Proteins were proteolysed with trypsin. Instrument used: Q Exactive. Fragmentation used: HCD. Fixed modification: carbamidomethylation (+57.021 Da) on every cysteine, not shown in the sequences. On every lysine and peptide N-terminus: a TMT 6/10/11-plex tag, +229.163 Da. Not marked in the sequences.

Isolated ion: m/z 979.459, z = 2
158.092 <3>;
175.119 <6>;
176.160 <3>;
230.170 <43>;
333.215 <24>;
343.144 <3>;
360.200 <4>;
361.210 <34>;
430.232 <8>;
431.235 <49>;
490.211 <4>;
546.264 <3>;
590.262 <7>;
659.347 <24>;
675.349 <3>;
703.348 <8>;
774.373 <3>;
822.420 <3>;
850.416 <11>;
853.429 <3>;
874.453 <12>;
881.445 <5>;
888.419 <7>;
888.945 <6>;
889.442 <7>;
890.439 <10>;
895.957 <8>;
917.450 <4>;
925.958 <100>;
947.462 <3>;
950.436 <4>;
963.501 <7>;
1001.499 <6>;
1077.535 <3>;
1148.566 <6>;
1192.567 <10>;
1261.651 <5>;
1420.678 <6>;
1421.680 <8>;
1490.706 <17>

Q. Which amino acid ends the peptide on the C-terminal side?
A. The residue is arginine (R).

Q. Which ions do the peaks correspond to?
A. {"y1-NH3": 158.092, "y1": 175.119, "cleaved tag": 230.170, "y4": 360.200, "y5": 431.235, "y6": 546.264, "y7": 659.347, "y8": 774.373, "y9": 888.419, "parent-CH4SO^2+": 947.462, "y10": 1001.499, "y11": 1148.566, "y12": 1261.651, "y13": 1421.680}

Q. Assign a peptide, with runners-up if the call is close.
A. M(ox)CCLFINDLDAGAGR
Confidence: high, 99%

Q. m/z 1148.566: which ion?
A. m/z 1148.566 = y11; the last 11 residues (FINDLDAGAGR), charge 1+.

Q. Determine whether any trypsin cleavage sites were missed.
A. None.

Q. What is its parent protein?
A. Ribulose bisphosphate carboxylase/oxygenase activase, chloroplastic (RCA, P10896), residues 222 to 236; it is shared, with other genes numbering 1.